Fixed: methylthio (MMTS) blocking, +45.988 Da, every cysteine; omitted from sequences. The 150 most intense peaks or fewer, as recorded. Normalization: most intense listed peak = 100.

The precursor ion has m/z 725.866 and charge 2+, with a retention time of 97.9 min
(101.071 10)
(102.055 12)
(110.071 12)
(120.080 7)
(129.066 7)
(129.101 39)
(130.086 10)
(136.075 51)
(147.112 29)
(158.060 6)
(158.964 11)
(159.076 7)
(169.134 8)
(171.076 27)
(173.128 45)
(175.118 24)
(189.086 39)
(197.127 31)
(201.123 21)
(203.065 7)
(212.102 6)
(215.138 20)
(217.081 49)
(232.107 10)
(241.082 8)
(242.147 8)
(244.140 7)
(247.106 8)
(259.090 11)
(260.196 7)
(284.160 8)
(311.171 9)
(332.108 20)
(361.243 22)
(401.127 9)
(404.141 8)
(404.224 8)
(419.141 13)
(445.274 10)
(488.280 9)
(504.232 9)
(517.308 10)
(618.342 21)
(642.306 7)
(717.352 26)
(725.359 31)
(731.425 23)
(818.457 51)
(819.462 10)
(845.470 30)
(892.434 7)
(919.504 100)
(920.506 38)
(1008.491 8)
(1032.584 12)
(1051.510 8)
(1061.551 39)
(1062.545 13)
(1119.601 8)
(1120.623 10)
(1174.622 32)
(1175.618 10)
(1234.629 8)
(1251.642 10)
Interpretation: TDDSLTSIQETIK
How sure: 0.99
Elemental formula: C60H103N15O26; Theoretical neutral mass: 1449.7199 Da; Cleavages seen: 10 of 12; Precursor neutral mass: 1449.717 Da
Peak identities: 147.112: y1 | 260.196: y2 | 361.243: y3 | 618.342: y5 | 731.425: y6 | 818.457: y7 | 919.504: y8 | 1032.584: y9 | 217.081: b2 | 332.108: b3 | 419.141: b4 | 129.101: y1-H2O | 130.086: y1-NH3 | 401.127: b4-H2O | 189.086: a2 | 717.352: parent-NH3(2+) | 173.128: internal SL-CO | 197.127: internal LT-H2O | 201.123: internal SL | 203.065: internal DS | 215.138: internal LT | 242.147: internal IQ | 101.071: imm(Q) | 102.055: imm(E) | 819.462: y7 iso1 | 920.506: y8 iso1

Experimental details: Species of origin: Saccharomyces cerevisiae. The sample: material: whole cell lysate, affinity pulldown eluate; medium: YPD; time: mid-exponential phase. The digesting enzyme was trypsin. The instrument in this experiment was Q Exactive.